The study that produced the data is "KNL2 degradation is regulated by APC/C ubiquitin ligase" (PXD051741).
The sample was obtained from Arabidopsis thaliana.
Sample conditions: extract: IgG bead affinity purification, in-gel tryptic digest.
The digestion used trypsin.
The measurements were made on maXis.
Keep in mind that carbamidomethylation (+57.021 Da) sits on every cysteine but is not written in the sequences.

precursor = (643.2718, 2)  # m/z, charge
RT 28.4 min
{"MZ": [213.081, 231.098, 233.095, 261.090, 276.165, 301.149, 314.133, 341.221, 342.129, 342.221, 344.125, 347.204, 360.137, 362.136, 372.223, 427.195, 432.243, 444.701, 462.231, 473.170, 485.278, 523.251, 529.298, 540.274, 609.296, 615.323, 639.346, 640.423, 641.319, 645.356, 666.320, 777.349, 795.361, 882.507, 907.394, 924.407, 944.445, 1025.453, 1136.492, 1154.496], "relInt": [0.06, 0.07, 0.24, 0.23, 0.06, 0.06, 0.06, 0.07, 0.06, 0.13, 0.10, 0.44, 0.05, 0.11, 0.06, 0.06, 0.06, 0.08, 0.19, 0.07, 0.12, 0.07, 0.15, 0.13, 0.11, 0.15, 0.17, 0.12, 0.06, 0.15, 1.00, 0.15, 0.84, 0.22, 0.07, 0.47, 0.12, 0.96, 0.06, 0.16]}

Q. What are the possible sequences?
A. METEEGFDATR
Confidence: very high

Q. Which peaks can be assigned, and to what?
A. int. ET at 231.098, a2 at 233.095, b2 at 261.090, y2 at 276.165, int. ETE-H2O at 342.129, b3-H2O at 344.125, y3 at 347.204, int. ETE at 360.137, b3 at 362.136, y4 at 462.231, b4-H2O at 473.170, y5 at 609.296, y6 at 666.320, y7-H2O at 777.349, y7 at 795.361, y8 at 924.407, y9 at 1025.453, y10-H2O at 1136.492, y10 at 1154.496

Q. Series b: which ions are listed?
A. b2 and b3.

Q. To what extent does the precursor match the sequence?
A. m/z (calc) = 643.2719; error = -0.1 ppm.

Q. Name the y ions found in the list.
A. y2, y3, y4, y5, y6, y7, y8, y9 and y10.

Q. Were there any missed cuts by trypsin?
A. None present.